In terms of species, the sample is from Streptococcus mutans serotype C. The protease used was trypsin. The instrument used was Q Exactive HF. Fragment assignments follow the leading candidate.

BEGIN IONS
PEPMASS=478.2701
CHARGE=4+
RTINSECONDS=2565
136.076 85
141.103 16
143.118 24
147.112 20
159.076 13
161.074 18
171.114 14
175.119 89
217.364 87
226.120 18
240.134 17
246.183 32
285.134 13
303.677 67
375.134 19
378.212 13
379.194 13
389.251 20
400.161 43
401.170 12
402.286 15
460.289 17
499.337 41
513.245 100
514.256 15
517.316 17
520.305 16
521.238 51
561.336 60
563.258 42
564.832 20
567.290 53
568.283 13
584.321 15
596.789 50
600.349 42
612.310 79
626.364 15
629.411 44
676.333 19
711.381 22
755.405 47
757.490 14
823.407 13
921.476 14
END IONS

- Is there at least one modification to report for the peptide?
  None.

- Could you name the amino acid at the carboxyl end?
  Arginine, written R.

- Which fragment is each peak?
  y1 = 175.119, y3 = 402.286, y5 = 629.411, y6 = 757.490, y10++ = 564.832, y11++ = 600.349, b2 = 285.134, b3 = 400.161, b4 = 513.245, b5 = 612.310, b6 = 711.381, y9-H2O++ = 520.305, b11-H2O++ = 568.283, a5 = 584.321

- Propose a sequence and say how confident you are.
  HFDIVVAAEGNKNIVKR, near certain

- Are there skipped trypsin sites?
  2 (after K12 and K16).

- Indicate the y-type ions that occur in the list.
  y1, y3, y5, y6, y10 and y11.

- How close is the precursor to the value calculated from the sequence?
  Error -1.1 ppm vs. calculated m/z 478.2706.

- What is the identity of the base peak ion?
  The identity of the m/z 513.245 peak is b4: the first 4 residues (HFDI), charge 1+.